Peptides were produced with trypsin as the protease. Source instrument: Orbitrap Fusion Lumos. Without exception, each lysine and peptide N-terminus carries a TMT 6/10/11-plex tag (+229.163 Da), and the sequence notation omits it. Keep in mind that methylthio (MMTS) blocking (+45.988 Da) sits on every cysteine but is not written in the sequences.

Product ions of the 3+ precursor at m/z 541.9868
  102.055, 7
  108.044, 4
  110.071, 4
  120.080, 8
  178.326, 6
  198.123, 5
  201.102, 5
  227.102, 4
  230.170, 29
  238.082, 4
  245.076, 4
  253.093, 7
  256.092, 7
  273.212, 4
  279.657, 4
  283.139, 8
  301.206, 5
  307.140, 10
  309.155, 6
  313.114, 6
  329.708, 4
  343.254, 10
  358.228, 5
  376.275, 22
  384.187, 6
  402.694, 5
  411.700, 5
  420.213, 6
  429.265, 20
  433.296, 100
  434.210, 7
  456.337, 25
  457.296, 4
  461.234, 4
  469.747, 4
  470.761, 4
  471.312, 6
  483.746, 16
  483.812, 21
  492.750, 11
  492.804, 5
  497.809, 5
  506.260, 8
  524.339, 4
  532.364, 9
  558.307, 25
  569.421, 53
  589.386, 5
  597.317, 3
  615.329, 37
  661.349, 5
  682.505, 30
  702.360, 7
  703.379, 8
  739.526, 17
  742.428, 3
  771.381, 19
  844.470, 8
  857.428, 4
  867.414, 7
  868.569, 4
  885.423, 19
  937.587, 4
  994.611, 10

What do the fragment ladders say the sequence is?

The precursor appears at m/z 541.9868 with charge 3+; its neutral mass is 1622.939 Da.

y ladder, starting at 19.018 for water plus a proton, read from the C-terminus:
y1 376.275: +357.257 = K(+229.16)
y2 433.296: +57.021 = G
y3 532.364: +99.068 = V
y4 589.386: +57.022 = G
y6 885.423: +296.037 = maybe C(+45.99) + M(+15.99); order not shown
End of the y ladder to MH+: 738.52 = an unresolved gap

The b ions, taken from the N-terminus, build up from a proton (1.007):
b1 343.254: +342.247 = L/I with the terminal +229.16
b2 456.337: +113.083 = L/I
b3 569.421: +113.084 = L/I
b4 682.505: +113.084 = L/I
b5 739.526: +57.021 = G
b6 868.569: +129.043 = E

From b 868.569, y 589.386 and the neutral mass: 167.00 = S(+79.97)

Sequence matched: ILIIGES(ph)GVGK (theoretical mass 1622.941 Da). Note that the steps do not separate L from I.

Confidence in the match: secure
Annotation: 433.296 is y2, 569.421 is b3, 682.505 is b4, 230.170 is cleaved tag, 456.337 is b2, 376.275 is y1, 885.423 is y6, 739.526 is b5, 994.611 is b8-H3PO4, 343.254 is b1, 532.364 is y3, 844.470 is y7-H3PO4, 867.414 is y6-H2O, 102.055 is immonium E, 434.210 is y6-H2O++, 589.386 is y4, 329.708 is y5-H3PO4++, 868.569 is b6, 937.587 is b7-H3PO4